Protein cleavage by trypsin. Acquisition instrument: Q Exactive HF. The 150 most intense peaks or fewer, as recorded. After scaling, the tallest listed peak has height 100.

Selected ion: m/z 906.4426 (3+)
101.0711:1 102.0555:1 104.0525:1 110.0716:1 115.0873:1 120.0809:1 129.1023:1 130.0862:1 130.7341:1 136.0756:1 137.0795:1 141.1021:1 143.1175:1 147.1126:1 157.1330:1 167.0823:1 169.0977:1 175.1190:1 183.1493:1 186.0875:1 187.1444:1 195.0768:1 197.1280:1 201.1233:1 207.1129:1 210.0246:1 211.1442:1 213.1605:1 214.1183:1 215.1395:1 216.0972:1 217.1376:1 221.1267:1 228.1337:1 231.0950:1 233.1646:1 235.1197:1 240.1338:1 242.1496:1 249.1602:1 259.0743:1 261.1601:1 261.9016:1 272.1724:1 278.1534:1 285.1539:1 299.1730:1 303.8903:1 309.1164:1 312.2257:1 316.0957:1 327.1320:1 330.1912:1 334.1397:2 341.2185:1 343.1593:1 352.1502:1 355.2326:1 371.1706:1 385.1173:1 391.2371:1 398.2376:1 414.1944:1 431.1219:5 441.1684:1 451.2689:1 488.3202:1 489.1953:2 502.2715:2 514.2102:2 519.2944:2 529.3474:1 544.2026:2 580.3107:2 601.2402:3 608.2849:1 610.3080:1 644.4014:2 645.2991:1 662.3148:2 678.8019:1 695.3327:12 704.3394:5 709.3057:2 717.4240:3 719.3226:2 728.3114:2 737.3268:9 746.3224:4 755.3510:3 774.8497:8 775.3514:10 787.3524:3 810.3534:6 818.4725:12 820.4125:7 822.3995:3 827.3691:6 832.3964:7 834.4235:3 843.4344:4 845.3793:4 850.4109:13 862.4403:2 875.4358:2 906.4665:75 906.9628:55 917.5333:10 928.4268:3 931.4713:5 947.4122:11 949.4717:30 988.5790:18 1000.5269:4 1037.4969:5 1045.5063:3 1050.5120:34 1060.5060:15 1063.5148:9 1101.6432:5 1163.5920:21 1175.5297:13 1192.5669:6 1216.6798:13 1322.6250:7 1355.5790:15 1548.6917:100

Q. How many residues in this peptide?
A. Peptide length = 23 residues.

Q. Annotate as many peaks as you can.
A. y1+ = 147.1126, y2+ = 278.1534, y3+ = 391.2371, y4+ = 519.2944, y7+ = 820.4125, y9+ = 1050.5120, y10+ = 1163.5920, b2+ = 235.1197, b5+ = 608.2849, b6+ = 737.3268, b7+ = 850.4109, b8+ = 949.4717, b9+ = 1063.5148, b10+ = 1192.5669, b12++ = 704.3394, y1-H2O+ = 129.1023, y1-NH3+ = 130.0862, y4-NH3+ = 502.2715, b3-H2O+ = 330.1912, b6-H2O+ = 719.3226, b7-H2O+ = 832.3964, b8-H2O+ = 931.4713, b9-H2O+ = 1045.5063, b10-NH3+ = 1175.5297, b11-NH3++ = 645.2991, b12-H2O++ = 695.3327, int. VQL = 341.2185, int. VNE = 343.1593, imm Q = 101.0711, imm E = 102.0555, imm M = 104.0525, imm H = 110.0716, imm F = 120.0809

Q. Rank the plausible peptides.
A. HPLMEELVNENTFITEDSVQLMK 99%
Apparently also in the isolation window: TSYLEDIAVTTGATLVR (2+, m/z 905.48): y1+ = 175.1190, b3+ = 352.1502, y4+ = 488.3202, b6+ = 709.3057, y7+ = 717.4240, y8+ = 818.4725, y9+ = 917.5333, y10+ = 988.5790, y12+ = 1216.6798